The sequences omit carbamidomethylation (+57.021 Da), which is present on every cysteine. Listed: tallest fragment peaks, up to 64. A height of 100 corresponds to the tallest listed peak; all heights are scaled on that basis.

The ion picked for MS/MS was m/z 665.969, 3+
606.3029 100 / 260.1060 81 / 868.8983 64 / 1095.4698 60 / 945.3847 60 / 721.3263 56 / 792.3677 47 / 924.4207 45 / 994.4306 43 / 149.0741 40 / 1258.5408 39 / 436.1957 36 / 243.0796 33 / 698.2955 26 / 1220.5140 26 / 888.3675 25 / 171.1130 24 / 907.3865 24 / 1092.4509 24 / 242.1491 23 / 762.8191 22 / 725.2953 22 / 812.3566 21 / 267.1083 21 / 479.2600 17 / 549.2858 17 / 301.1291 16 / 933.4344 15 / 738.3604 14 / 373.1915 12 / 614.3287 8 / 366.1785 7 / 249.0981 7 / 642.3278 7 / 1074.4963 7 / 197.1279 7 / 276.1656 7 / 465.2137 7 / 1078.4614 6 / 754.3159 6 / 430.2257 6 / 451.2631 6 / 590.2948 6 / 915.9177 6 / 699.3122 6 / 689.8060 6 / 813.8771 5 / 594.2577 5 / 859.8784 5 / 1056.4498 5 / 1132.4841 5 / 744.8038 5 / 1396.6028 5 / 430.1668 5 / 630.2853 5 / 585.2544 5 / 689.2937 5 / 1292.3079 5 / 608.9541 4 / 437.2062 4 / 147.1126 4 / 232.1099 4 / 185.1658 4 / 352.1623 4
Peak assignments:
| m/z | ion |
|---|---|
| 276.1656 | y2 |
| 436.1957 | y3 |
| 549.2858 | y4 |
| 606.3029 | y5 |
| 721.3263 | y6 |
| 792.3677 | y7 |
| 907.3865 | y8 |
| 994.4306 | y9 |
| 1095.4698 | y10 |
| 1258.5408 | y11 |
| 698.2955 | y12²⁺ |
| 762.8191 | y13²⁺ |
| 812.3566 | y14²⁺ |
| 868.8983 | y15²⁺ |
| 260.1060 | b2 |
| 373.1915 | b3 |
| 738.3604 | b6 |
| 352.1623 | y6-H2O²⁺ |
| 1078.4614 | y10-NH3 |
| 689.2937 | y12-H2O²⁺ |
| 754.3159 | y13-NH3²⁺ |
| 859.8784 | y15-H2O²⁺ |
| 924.4207 | y16-NH3²⁺ |
| 243.0796 | b2-NH3 |
| 594.2577 | b10-NH3²⁺ |
| 232.1099 | a2 |
| 171.1130 | int(GL) |
| 242.1491 | int(QL) |
| 249.0981 | int(EH-H2O) |
| 267.1083 | int(EH) |
| 301.1291 | int(HY) |
| 366.1785 | int(VEH) |
| 479.2600 | int(LVEH) |
Match: MQLVEHYTSDADGLCTR
Posterior probability: 0.99
Intensity explained: 73%; Bonds covered: 14 of 16; Precursor neutral mass: 1994.885 Da

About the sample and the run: The sample was prepared from Homo sapiens. Sample conditions: material: peripheral blood mononuclear cell nuclear extract; treatment: none (nuclear proteome); extract: nuclear extract, FASP digest; method: label-free, SAX fractionation; fraction: SAX pH 6. The fragments were produced by HCD.